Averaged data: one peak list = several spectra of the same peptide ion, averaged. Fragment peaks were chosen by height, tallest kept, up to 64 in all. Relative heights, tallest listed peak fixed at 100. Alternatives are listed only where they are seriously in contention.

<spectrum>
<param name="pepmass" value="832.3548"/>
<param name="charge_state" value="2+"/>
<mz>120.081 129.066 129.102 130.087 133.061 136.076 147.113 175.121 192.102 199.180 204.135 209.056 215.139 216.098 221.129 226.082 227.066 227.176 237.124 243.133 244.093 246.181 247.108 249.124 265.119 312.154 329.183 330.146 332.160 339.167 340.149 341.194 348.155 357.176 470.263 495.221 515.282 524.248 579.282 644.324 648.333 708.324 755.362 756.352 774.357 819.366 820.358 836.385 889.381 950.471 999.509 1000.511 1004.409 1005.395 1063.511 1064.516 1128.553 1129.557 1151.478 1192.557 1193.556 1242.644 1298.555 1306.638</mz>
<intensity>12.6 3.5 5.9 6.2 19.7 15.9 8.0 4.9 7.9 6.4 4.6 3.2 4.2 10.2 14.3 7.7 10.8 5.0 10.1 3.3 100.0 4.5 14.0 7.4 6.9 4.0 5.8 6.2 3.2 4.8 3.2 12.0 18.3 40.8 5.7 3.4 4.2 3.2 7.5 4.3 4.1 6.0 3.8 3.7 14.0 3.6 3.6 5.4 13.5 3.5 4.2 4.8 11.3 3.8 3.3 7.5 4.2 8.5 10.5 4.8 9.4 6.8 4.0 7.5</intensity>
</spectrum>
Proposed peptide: YTTFFDN[Deamidated]GFNDHGK (confident)
Calculated mass: 1662.6951 Da | Explained intensity: 30% | Backbone bonds with an ion: 9 of 13 | Protein: Outer membrane protein W (ompW, P0A915) | Protein's organism: Escherichia coli | Order not shown by the fragments: Y1-T2, G8-D11
Matched peaks:
- 120.081: immonium F
- 129.102: y1-H2O
- 130.087: y1-NH3
- 136.076: immonium Y
- 147.113: y1
- 204.135: y2
- 237.124: a2
- 247.108: b2-H2O
- 265.119: b2
- 341.194: y3
- 348.155: b3-H2O
- 495.221: b4-H2O
- 774.357: y7
- 889.381: y8
- 1004.409: y9
- 1005.395: y9 13C
- 1151.478: y10
- 1298.555: y11

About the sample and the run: Organism: Escherichia coli. Peptide fragmentation: HCD.